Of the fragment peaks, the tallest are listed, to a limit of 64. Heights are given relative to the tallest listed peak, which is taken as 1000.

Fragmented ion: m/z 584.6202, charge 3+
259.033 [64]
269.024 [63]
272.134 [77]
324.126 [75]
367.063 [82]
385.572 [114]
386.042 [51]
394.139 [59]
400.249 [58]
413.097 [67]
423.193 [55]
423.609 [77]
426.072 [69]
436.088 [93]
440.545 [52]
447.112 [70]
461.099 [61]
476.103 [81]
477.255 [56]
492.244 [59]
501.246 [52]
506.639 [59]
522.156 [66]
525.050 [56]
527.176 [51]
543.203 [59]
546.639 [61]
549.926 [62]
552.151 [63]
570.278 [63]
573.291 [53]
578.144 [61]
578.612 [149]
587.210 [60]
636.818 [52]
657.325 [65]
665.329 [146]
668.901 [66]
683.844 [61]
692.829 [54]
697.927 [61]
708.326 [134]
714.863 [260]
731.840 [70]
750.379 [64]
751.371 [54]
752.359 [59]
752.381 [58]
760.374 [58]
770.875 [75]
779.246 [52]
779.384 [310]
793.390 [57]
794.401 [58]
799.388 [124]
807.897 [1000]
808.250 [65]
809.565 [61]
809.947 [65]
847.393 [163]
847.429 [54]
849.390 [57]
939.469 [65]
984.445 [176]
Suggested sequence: HGEVGSALHRESFT[Dehydrated]SR
Match confidence: doubtful, 20%
Not ruled out: HGEVGSALHRESFTS[Dehydrated]R (doubtful, 10%)
These differ only in where the modification sits.
Neutral mass: 1750.839 Da
Assigned peaks (best match): 324.126 [b3] | 423.193 [b4] | 492.244 [y8-H2O 2+] | 501.246 [y8 2+] | 578.612 [p-H2O 3+] | 636.818 [y11 2+] | 665.329 [y12 2+] | 708.326 [y6] | 714.863 [y13 2+] | 751.371 [b8] | 770.875 [y14-NH3 2+] | 779.384 [y14 2+] | 799.388 [y15-NH3 2+] | 807.897 [y15 2+] | 847.393 [y7-NH3] | 984.445 [y8-NH3]

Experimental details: Recorded for this sample: organism: Macaca fascicularis; material: sperm. Proteins were digested with trypsin. Spectrometer: timsTOF Pro.